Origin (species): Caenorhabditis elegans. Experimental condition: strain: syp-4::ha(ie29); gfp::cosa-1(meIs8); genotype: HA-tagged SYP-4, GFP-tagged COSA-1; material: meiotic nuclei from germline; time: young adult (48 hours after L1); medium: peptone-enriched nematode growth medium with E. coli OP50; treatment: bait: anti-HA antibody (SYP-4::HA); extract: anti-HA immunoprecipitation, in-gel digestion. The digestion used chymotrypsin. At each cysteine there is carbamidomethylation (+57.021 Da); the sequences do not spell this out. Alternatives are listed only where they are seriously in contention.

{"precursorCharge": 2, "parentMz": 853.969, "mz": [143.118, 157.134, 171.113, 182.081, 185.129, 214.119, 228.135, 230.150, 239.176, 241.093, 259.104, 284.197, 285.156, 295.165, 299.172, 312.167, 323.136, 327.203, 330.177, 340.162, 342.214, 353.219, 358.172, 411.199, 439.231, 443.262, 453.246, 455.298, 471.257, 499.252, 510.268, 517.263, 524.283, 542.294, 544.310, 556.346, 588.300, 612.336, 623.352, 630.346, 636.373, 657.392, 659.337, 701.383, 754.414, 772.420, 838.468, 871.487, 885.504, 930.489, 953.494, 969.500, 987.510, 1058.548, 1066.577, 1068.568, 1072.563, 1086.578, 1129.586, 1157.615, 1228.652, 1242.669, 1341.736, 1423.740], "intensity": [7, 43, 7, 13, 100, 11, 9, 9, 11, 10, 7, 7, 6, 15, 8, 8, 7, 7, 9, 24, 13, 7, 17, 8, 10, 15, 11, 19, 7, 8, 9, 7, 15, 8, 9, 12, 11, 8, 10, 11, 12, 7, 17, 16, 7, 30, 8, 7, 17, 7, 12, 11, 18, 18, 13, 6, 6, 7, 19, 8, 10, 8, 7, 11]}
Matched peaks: y1 at 182.081, y2 at 295.165, y6 at 636.373, y8 at 838.468, y9 at 953.494, y10 at 1066.577, y15 at 1423.740, b2 at 185.129, b3 at 284.197, b7 at 542.294, b15 at 1341.736, b7-H2O at 524.283, b8-H2O at 623.352, a2 at 157.134, internal VGG at 214.119, internal AVG at 228.135, internal GGGS at 259.104, internal AVGG at 285.156, internal AAAL at 327.203, internal KAAA at 342.214
Proposed sequence: IAVGGGSVIDTTKAAALY - 0.99
Calculated monoisotopic mass: 1705.9251 Da
Explained intensity: 40%
Protein match: Hydroxyacid-oxoacid transhydrogenase, mitochondrial (hphd-1, Q9U2M4)
Location: 132-149
Organism: Caenorhabditis elegans
Measured neutral mass: 1705.923 Da
Order not shown by the fragments: I1-A2, G4-S7, K13-A15